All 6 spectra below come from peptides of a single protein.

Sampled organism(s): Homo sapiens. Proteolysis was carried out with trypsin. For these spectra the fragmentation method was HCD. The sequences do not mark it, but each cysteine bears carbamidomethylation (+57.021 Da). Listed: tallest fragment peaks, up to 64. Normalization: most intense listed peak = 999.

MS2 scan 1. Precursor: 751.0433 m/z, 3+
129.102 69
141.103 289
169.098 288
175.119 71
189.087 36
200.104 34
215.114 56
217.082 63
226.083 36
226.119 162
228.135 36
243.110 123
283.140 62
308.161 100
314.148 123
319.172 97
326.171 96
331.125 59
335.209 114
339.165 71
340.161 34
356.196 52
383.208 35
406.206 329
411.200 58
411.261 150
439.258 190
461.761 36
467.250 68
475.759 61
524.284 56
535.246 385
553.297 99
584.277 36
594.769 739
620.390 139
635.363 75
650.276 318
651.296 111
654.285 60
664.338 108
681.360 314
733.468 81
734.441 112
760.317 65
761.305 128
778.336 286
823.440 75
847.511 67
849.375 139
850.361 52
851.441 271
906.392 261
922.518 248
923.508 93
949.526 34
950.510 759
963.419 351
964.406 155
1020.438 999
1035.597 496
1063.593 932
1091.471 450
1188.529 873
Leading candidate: SENPRGPLVLPAGGGAQDESGSR
Conf.: 99%
Alternatives: -
Ion assignments: 141.103 = int. PA-CO, 169.098 = int. PA, 175.119 = y1, 189.087 = a2, 200.104 = int. AQ, 217.082 = b2, 226.119 = int. PAG, 243.110 = int. AGGG, 283.140 = int. PAGG, 314.148 = int. GGAQ, 319.172 = y3, 331.125 = b3, 340.161 = int. PAGGG, 406.206 = y4, 411.200 = int. PAGGGA, 467.250 = b9-NH3++, 475.759 = b9++, 535.246 = y5, 584.277 = b5, 594.769 = y13++, 620.390 = int. PRGPLV, 650.276 = y6, 760.317 = y7-H2O, 761.305 = y7-NH3, 778.336 = y7, 823.440 = a8, 849.375 = y8, 851.441 = b8, 906.392 = y9, 922.518 = a9, 950.510 = b9, 963.419 = y10, 1020.438 = y11, 1035.597 = a10, 1063.593 = b10, 1091.471 = y12, 1188.529 = y13

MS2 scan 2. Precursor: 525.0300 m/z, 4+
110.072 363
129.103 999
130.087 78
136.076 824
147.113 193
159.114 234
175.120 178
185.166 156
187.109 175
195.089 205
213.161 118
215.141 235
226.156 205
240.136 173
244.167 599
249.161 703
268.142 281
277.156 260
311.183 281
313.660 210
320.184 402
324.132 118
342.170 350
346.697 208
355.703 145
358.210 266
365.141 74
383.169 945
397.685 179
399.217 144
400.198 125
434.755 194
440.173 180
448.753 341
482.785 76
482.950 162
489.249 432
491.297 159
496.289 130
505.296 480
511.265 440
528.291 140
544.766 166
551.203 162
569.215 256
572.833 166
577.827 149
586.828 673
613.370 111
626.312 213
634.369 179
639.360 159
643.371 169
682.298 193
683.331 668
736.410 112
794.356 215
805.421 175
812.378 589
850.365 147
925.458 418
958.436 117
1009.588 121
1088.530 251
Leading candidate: (-17.03)-QRDKKASVLYIEGHMNPK
Conf.: 99%
Alternatives: -
Ion assignments: 110.072 = H immonium, 129.103 = y1-H2O, 130.087 = y1-NH3, 136.076 = Y immonium, 147.113 = y1, 159.114 = int. SV-CO, 185.166 = int. VL-CO, 187.109 = int. SV, 195.089 = int. GH, 213.161 = int. VL, 226.156 = y2-H2O, 244.167 = y2, 249.161 = int. LY-CO, 268.142 = b2, 277.156 = int. LY, 313.660 = y5++, 320.184 = b5++, 324.132 = int. EGH, 342.170 = y6++, 346.697 = b6-H2O++, 355.703 = b6++, 358.210 = y3, 383.169 = b3, 397.685 = y7-H2O++, 399.217 = b7++, 440.173 = int. GHMN, 448.753 = b8++, 489.249 = y4, 496.289 = b9-H2O++, 505.296 = b9++, 511.265 = b4, 544.766 = y9++, 577.827 = b10-H2O++, 586.828 = b10++, 626.312 = y5, 634.369 = b11-H2O++, 639.360 = b5, 643.371 = b11++, 683.331 = y6, 736.410 = b13++, 812.378 = y7, 925.458 = y8, 1009.588 = b9, 1088.530 = y9

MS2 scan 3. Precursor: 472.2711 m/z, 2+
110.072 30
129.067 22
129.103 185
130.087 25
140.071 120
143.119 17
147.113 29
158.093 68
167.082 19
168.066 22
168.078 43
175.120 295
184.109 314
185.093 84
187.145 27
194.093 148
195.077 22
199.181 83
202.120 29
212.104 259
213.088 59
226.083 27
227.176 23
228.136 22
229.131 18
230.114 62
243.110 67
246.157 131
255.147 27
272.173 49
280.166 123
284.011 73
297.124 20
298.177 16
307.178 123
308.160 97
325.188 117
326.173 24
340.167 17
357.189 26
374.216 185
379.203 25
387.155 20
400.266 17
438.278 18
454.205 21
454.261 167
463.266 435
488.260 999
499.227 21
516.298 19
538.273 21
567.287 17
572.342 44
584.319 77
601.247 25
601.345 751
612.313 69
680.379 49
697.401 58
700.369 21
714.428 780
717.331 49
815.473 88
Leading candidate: QTLLNQAR
Conf.: 99%
Alternatives: -
Ion assignments: 158.093 = y1-NH3, 175.120 = y1, 199.181 = int. LL-CO, 202.120 = a2, 212.104 = b2-H2O, 213.088 = b2-NH3, 227.176 = int. LL, 228.136 = int. LN, 229.131 = y2-NH3, 230.114 = b2, 243.110 = int. NQ, 246.157 = y2, 325.188 = b3-H2O, 326.173 = b3-NH3, 357.189 = y3-NH3, 374.216 = y3, 438.278 = b4-H2O, 463.266 = p-H2O++, 488.260 = y4, 584.319 = y5-NH3, 601.345 = y5, 680.379 = b6-H2O, 697.401 = y6-NH3, 714.428 = y6, 815.473 = y7

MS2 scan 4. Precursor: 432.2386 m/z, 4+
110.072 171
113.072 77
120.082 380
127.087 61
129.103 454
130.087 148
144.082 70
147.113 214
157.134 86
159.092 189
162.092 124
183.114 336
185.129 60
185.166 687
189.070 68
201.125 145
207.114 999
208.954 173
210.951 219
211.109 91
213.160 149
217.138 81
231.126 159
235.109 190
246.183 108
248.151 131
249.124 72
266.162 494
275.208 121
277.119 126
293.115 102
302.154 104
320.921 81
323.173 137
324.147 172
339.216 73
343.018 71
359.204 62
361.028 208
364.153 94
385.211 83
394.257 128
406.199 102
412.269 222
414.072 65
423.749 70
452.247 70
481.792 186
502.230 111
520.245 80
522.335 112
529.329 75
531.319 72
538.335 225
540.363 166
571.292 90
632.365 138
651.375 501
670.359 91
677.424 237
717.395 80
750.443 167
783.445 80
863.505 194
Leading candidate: SFEVGMLVWHKHKK
Conf.: 99%
Alternatives: -
Ion assignments: 110.072 = H immonium, 120.082 = F immonium, 129.103 = y1-H2O, 130.087 = y1-NH3, 147.113 = y1, 159.092 = W immonium, 207.114 = a2, 235.109 = b2, 275.208 = y2, 302.154 = int. GML, 339.216 = y5++, 364.153 = b3, 394.257 = y3-H2O, 412.269 = y3, 452.247 = int. WHK, 481.792 = y7++, 502.230 = b5-H2O, 520.245 = b5, 531.319 = int. HKHK, 538.335 = y8++, 540.363 = y4, 632.365 = y10++, 677.424 = y5, 863.505 = y6

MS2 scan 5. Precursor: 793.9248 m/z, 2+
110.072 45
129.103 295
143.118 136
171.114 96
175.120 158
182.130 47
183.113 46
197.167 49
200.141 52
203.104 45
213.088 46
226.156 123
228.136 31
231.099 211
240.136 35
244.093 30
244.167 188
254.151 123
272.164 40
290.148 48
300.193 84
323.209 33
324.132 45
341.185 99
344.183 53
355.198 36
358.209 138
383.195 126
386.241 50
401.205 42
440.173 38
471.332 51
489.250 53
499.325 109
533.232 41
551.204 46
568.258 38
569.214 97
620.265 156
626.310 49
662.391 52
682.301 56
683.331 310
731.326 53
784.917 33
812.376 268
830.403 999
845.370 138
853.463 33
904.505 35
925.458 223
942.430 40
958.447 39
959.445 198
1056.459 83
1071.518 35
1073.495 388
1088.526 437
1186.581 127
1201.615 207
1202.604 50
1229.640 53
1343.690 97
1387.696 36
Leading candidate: KASVLYIEGHMNPK
Conf.: 99%
Alternatives: -
Ion assignments: 110.072 = H immonium, 129.103 = y1-H2O, 182.130 = b2-H2O, 183.113 = b2-NH3, 200.141 = b2, 226.156 = y2-H2O, 244.167 = y2, 300.193 = int. SVL, 324.132 = int. EGH, 341.185 = y3-NH3, 358.209 = y3, 386.241 = b4, 440.173 = int. GHMN, 471.332 = a5, 489.250 = y4, 499.325 = b5, 626.310 = y5, 662.391 = b6, 683.331 = y6, 784.917 = p-H2O++, 812.376 = y7, 925.458 = y8, 1088.526 = y9, 1201.615 = y10, 1229.640 = b11, 1343.690 = b12, 1387.696 = y12

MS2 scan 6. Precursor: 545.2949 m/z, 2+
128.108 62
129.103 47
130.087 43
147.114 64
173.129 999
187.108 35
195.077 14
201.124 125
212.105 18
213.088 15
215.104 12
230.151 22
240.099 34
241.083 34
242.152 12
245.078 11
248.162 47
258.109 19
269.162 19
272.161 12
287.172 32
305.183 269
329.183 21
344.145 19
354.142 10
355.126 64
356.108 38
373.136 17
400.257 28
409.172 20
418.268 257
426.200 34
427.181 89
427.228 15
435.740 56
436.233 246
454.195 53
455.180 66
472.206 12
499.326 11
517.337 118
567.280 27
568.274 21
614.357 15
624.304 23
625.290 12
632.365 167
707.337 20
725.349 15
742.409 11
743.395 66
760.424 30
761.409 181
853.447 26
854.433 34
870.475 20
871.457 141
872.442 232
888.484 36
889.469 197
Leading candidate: SIQQ(+0.98)DVLGTK
Conf.: 98%
Alternatives: -
Ion assignments: 129.103 = y1-H2O, 130.087 = y1-NH3, 147.114 = y1, 173.129 = a2, 187.108 = int. DV-CO, 201.124 = b2, 215.104 = int. DV, 230.151 = y2-H2O, 242.152 = int. IQ, 245.078 = int. Q(+0.98)D, 248.162 = y2, 258.109 = int. QQ(+0.98), 272.161 = int. LGT, 287.172 = y3-H2O, 305.183 = y3, 329.183 = b3, 344.145 = int. Q(+0.98)DV, 373.136 = int. QQ(+0.98)D, 400.257 = y4-H2O, 418.268 = y4, 436.233 = y8-H2O++, 472.206 = int. QQ(+0.98)DV, 499.326 = y5-H2O, 517.337 = y5, 614.357 = y6-H2O, 632.365 = y6, 743.395 = y7-H2O, 761.409 = y7, 871.457 = y8-H2O, 872.442 = y8-NH3, 889.469 = y8

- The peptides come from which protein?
  PWWP domain-containing DNA repair factor 3A (PWWP3A, Q2TAK8).

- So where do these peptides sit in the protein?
  SENPRGPLVLPAGGGAQDESGSR (183-205), SFEVGMLVWHKHKK (408-421), QRDKKASVLYIEGHMNPK (434-451), KASVLYIEGHMNPK (438-451), QTLLNQAR (471-478), SIQQDVLGTK (523-532).

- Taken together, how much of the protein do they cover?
  Sequence coverage: 73/710 residues, 10%.